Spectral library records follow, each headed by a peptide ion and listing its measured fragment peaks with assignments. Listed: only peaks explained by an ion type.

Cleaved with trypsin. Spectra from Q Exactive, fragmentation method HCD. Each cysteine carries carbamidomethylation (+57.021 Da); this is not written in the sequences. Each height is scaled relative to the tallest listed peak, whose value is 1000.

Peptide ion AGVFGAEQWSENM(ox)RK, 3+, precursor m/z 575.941
120.0810  1000 = immonium F
129.0660  303 = b2
129.1024  766 = y1-H2O
130.0864  110 = y1-NH3
147.1129  227 = y1
159.0917  186 = immonium W
200.1394  309 = a3
201.0870  96 = int(AE)
205.0972  361 = int(FG)
228.1343  628 = b3
240.0979  123 = int(EQ-H2O)
258.1085  357 = int(EQ)
276.1345  257 = int(FGA)
375.2002  100 = b4
386.1671  99 = int(GAEQ)
405.1767  133 = int(FGAE)
539.2448  154 = y8-NH3 2+
547.7570  106 = y8 2+
564.2925  149 = y4
612.2762  157 = y9 2+
644.3077  294 = y11-CH4SO 2+
647.7953  224 = y10 2+
667.7969  91 = y11-NH3 2+
676.3065  758 = y11 2+
693.3347  122 = y5
716.3685  315 = y6-CH4SO
717.8419  331 = y12-CH4SO 2+
749.8411  709 = y12 2+
902.4493  322 = y7-CH4SO
966.4476  404 = y7
1030.5081  143 = y8-CH4SO
1094.5057  142 = y8
Confidence: almost certain

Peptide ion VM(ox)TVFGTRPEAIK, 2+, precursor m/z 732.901
120.0810  79 = immonium F
129.1023  352 = y1-H2O
130.0863  454 = y1-NH3
147.1127  696 = y1
183.1128  245 = b2-CH4SO
247.1109  749 = b2
260.1967  160 = y2
284.1603  178 = b3-CH4SO
330.1481  402 = b3-H2O
331.2337  165 = y3
348.1585  443 = b3
429.2150  183 = b4-H2O
447.2267  80 = b4
557.3300  138 = y5
609.8449  159 = y11 2+
651.3649  128 = y12-CH4SO 2+
683.3651  138 = y12 2+
700.8979  708 = precursor-CH4SO 2+
723.8925  84 = precursor-H2O 2+
871.4994  510 = y8
1018.5677  1000 = y9
1117.6376  337 = y10
1205.5997  84 = b11
1218.6838  775 = y11
1254.6885  92 = b12-CH4SO
1318.6796  83 = b12
Confidence: almost certain

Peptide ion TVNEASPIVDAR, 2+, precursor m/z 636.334
88.0398  42 = immonium D
102.0553  67 = immonium E
158.0924  21 = y1-NH3
173.1284  1000 = a2
175.1189  130 = y1
183.1494  28 = int(PI-CO)
185.1651  27 = int(IV-CO)
186.1236  63 = int(VN-CO)
201.1233  309 = b2
211.1441  24 = int(PI)
213.1597  25 = int(IV)
214.1187  69 = int(VN)
216.0979  118 = int(NE-CO)
226.0822  97 = int(NE-H2O)
244.0926  338 = int(NE)
246.1559  496 = y2
297.1194  60 = int(NEA-H2O)
315.1297  178 = int(NEA)
315.1658  110 = b3
335.6981  39 = y6 2+
361.1826  47 = y3
402.1620  40 = int(NEAS)
425.2394  25 = int(PIVD)
444.2089  33 = b4
460.2505  24 = y4
573.3367  21 = y5
670.3879  476 = y6
757.4196  441 = y7
828.4565  396 = y8
939.4859  24 = y9-H2O
957.5002  146 = y9
1054.5150  54 = y10-NH3
1071.5436  351 = y10
Confidence: almost certain

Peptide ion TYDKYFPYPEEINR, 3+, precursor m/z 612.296
136.0757  241 = immonium Y
175.1189  96 = y1
199.1078  90 = int(PE-CO)
227.1027  94 = int(PE)
233.1284  93 = int(PY-CO)
237.1233  626 = a2
244.1290  50 = int(DK)
261.1233  37 = int(PY)
265.1182  129 = b2
272.1352  48 = y2-NH3
289.1623  29 = y2
356.1452  73 = int(PEE)
370.6839  43 = y6-NH3 2+
379.1956  275 = y6 2+
402.2458  91 = y3
458.2149  33 = b7 2+
531.2888  230 = y4
536.2832  69 = int(KYFP)
554.2574  30 = int(DKYF)
642.3197  33 = y5-H2O
660.3311  209 = y5
671.3035  54 = b5
740.3596  64 = y6-NH3
757.3835  1000 = y6
800.3613  31 = b6-H2O
818.3710  199 = b6
915.4213  28 = b7
920.4462  51 = y7
1017.5001  89 = y8
1078.4849  31 = b8
1079.4883  32 = b8 M+1
Confidence: almost certain